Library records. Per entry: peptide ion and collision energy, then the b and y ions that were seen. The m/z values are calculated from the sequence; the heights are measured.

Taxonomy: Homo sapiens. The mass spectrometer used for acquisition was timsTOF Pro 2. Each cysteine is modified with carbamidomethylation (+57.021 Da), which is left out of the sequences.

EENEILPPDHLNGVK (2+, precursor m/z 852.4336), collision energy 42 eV
373.135 Th, 62 <b3>;
502.178 Th, 41 <b4>;
530.330 Th, 63 <y5>;
615.262 Th, 75 <b5>;
667.389 Th, 47 <y6>;
728.346 Th, 55 <b6>;
782.416 Th, 31 <y7>;
825.399 Th, 36 <b7>;
976.521 Th, 100 <y9>;
1089.605 Th, 90 <y10>

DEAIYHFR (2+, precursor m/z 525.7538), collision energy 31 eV
245.077 Th, 55 <b2>;
316.114 Th, 40 <b3>;
322.187 Th, 54 <y2>;
429.198 Th, 70 <b4>;
459.246 Th, 79 <y3>;
622.310 Th, 65 <y4>;
729.320 Th, 22 <b6>;
735.394 Th, 35 <y5>;
806.431 Th, 100 <y6>

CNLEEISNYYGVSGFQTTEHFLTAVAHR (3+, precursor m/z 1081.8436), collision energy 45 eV
275.081 Th, 100 <b2>;
383.215 Th, 62 <y3>;
388.165 Th, 31 <b3>;
517.208 Th, 56 <b4>;
646.250 Th, 38 <b5>;
691.862 Th, 38 <y12++>;
846.366 Th, 79 <b7>;
857.937 Th, 54 <y15++>;
901.453 Th, 65 <y16++>;
914.521 Th, 23 <y8>;
950.987 Th, 66 <y17++>;
979.498 Th, 27 <y18++>;
1051.580 Th, 9 <y9>;
1061.029 Th, 17 <y19++>;
1123.472 Th, 19 <b9>;
1142.561 Th, 21 <y20++>;
1243.098 Th, 46 <y22++>;
1299.640 Th, 50 <y23++>;
1343.557 Th, 22 <b11>;
1428.683 Th, 49 <y25++>;
1485.225 Th, 22 <y26++>

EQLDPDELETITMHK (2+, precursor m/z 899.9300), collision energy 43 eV
258.108 Th, 26 <b2>;
284.172 Th, 41 <y2>;
371.193 Th, 22 <b3>;
415.212 Th, 41 <y3>;
486.219 Th, 100 <b4>;
516.260 Th, 50 <y4>;
583.272 Th, 15 <b5>;
629.344 Th, 26 <y5>;
698.299 Th, 16 <b6>;
730.392 Th, 43 <y6>;
827.342 Th, 7 <b7>;
859.434 Th, 27 <y7>;
940.426 Th, 26 <b8>;
972.518 Th, 11 <y8>;
1069.468 Th, 16 <b9>;
1101.561 Th, 23 <y9>;
1170.516 Th, 9 <b10>;
1216.588 Th, 12 <y10>;
1283.600 Th, 8 <b11>;
1313.641 Th, 57 <y11>;
1428.667 Th, 20 <y12>;
1541.752 Th, 37 <y13>

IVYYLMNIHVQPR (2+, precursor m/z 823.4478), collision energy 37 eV
272.172 Th, 73 <y2>;
376.223 Th, 83 <b3>;
400.230 Th, 68 <y3>;
499.299 Th, 100 <y4>;
539.286 Th, 80 <b4>;
636.358 Th, 75 <y5>;
652.370 Th, 48 <b5>;
749.442 Th, 64 <y6>;
783.411 Th, 30 <b6>;
863.485 Th, 90 <y7>;
994.525 Th, 39 <y8>;
1010.538 Th, 41 <b8>;
1107.609 Th, 72 <y9>;
1147.597 Th, 45 <b9>;
1246.665 Th, 45 <b10>;
1270.672 Th, 26 <y10>;
1374.724 Th, 23 <b11>;
1433.736 Th, 54 <y11>

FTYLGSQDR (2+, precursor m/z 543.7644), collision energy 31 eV
290.146 Th, 34 <y2>;
505.237 Th, 33 <y4>;
562.258 Th, 100 <y5>;
675.342 Th, 76 <y6>;
838.405 Th, 61 <y7>;
939.453 Th, 47 <y8>

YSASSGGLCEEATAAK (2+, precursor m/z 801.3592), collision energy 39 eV
251.103 Th, 54 <b2>;
289.187 Th, 75 <y3>;
409.172 Th, 100 <b4>;
461.272 Th, 47 <y5>;
553.225 Th, 38 <b6>;
590.314 Th, 68 <y6>;
719.357 Th, 52 <y7>;
879.388 Th, 44 <y8>;
992.472 Th, 27 <y9>;
1012.404 Th, 24 <b10>;
1049.493 Th, 77 <y10>;
1106.515 Th, 47 <y11>;
1193.547 Th, 31 <y12>;
1280.579 Th, 48 <y13>;
1351.616 Th, 35 <y14>;
1438.648 Th, 26 <y15>